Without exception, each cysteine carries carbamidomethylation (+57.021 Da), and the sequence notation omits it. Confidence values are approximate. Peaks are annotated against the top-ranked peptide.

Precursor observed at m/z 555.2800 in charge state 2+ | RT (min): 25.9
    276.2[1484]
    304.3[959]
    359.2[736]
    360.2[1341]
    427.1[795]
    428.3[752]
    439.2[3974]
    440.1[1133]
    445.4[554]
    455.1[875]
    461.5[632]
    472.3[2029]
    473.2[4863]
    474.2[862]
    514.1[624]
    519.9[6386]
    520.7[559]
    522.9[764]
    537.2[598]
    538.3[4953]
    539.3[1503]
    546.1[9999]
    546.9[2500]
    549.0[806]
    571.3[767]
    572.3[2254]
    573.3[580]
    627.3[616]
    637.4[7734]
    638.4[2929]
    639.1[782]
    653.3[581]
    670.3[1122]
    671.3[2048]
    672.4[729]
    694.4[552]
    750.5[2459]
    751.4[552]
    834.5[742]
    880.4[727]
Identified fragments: y4 = 538.3, y5 = 637.4, y6 = 750.5, b3 = 360.2, b4 = 473.2, b5 = 572.3, precursor-H2O^2+ = 546.1, b4 iso1 = 474.2, y4 iso1 = 539.3, b5 iso1 = 573.3, y5 iso1 = 638.4, y6 iso1 = 751.4
Candidate: IMDIVYDLQ 0.75; or another sequence or form 0.25
Precursor neutral mass: 1108.545 Da

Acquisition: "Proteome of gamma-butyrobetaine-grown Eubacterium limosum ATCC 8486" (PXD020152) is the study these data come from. Sampled organism(s): Eubacterium limosum. Experimental condition: strain: ATCC 8486; genome: CP019962.1; material: cells; treatment: gamma-butyrobetaine as growth substrate; dose: 50 mM; medium: defined anaerobic low salt medium. The proteins had been digested by trypsin. Tandem mass spectra were obtained on Orbitrap Fusion. Fragments were measured at unit resolution, so match them within 0.5 m/z.